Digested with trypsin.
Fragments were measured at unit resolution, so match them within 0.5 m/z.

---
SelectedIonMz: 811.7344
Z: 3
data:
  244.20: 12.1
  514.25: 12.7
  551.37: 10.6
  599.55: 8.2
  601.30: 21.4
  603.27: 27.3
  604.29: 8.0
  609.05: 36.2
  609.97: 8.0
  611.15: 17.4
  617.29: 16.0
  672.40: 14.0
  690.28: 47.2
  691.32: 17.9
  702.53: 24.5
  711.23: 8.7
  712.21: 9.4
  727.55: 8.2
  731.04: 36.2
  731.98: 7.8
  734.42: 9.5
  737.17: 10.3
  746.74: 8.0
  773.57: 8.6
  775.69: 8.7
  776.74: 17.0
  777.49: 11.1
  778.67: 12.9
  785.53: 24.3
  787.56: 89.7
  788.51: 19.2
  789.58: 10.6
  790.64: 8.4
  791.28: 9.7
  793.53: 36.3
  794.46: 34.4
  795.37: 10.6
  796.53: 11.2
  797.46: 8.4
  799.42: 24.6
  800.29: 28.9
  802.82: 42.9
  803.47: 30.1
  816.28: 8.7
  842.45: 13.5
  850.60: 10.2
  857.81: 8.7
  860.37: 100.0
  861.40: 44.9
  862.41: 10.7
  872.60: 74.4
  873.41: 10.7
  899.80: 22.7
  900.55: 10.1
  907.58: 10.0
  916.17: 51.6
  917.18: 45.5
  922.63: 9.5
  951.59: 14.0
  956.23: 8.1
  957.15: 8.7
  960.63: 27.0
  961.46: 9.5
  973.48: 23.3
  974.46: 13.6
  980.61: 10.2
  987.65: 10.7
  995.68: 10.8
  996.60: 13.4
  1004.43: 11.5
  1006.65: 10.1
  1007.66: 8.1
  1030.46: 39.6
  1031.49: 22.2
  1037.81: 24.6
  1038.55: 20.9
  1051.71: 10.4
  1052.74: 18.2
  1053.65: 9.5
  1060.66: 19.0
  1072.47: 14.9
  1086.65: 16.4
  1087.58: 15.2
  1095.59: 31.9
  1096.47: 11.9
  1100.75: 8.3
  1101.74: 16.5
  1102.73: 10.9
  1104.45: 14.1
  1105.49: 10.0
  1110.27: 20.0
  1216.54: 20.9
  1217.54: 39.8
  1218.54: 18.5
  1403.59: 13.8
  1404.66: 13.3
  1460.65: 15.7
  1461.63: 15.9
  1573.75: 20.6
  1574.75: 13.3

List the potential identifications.
  TLVEASPYDQIWGIGLSEDDPK	99%

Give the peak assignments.
mz,ion
244.20,y2
514.25,b5
601.30,b6
603.27,y5
604.29,y5 iso1
609.05,y11^2
690.28,y6
691.32,y6 iso1
702.53,b12^2
731.04,b13^2
787.56,b14^2
803.47,y7
860.37,y8
872.60,b16^2
916.17,b17^2
960.63,y17^2
973.48,y9
974.46,y9 iso1
980.61,b18^2
1030.46,y10
1031.49,y10 iso1
1060.66,y19^2
1095.59,b20^2
1104.45,b10
1105.49,b10 iso1
1110.27,y20^2
1216.54,y11
1217.54,b11
1218.54,b11 iso1
1403.59,b12
1404.66,b12 iso1
1460.65,b13
1461.63,b13 iso1
1573.75,b14
1574.75,b14 iso1

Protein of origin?
Enolase 4 (CGI_10020230, K1R4Q0), residues 808 to 829.

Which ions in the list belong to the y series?
y2, y5, y6, y7, y8, y9, y10, y11, y17, y19 and y20.

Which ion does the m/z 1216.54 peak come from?
The m/z 1216.54 peak is y11, meaning the last 11 residues (WGIGLSEDDPK), charge 1+.

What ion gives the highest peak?
m/z 860.37 = y8; the last 8 residues (GLSEDDPK), charge 1+.